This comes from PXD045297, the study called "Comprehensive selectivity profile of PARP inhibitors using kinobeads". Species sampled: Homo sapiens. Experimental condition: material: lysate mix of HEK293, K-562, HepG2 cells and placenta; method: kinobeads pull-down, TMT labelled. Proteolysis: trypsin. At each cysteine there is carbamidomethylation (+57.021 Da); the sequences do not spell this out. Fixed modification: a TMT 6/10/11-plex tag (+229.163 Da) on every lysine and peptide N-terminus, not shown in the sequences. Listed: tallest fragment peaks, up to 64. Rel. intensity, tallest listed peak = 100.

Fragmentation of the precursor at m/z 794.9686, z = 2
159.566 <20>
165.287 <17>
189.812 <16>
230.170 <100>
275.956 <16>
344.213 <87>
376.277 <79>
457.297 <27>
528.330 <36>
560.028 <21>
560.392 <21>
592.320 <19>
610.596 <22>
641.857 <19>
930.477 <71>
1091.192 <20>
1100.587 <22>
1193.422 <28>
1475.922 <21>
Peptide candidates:
#1 NIASGEEVAIK (0.99)
Mods: only the fixed ones | Calculated monoisotopic mass: 1587.9238 Da | Precursor mass error: -0.7 ppm | Explained intensity: 67% | Source protein: Casein kinase I isoform epsilon (CSNK1E, P49674) | Taxon: Homo sapiens
Annotation:
376.277 → y(1)
560.392 → y(3)
344.213 → b(1)
457.297 → b(2)
528.330 → b(3)
930.477 → b(7)
1100.587 → b(9)
230.170 → whole tag